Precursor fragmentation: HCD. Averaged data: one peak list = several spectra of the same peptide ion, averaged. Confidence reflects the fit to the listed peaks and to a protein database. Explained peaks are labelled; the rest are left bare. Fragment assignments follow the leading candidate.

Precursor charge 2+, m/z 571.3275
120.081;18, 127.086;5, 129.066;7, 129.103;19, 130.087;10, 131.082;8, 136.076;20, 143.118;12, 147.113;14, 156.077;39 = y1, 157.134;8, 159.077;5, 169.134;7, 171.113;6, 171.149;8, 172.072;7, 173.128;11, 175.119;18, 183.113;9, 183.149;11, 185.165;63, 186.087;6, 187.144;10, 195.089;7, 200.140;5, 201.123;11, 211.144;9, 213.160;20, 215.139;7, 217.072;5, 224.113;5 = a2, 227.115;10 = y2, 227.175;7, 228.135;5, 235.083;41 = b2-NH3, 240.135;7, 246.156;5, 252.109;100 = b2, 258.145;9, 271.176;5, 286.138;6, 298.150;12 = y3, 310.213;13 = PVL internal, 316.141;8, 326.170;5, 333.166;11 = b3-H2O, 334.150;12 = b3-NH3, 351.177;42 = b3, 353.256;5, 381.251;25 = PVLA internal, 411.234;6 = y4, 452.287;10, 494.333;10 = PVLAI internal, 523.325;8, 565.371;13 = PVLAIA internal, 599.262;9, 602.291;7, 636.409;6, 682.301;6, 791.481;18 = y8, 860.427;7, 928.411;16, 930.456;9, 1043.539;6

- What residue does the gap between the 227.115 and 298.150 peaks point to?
  Spacing 71.035 -> alanine (A), residue mass 71.037.

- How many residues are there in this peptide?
  The peptide is 11 residues long.

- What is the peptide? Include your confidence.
  * NHVPVLAIAAH (confidence 99%)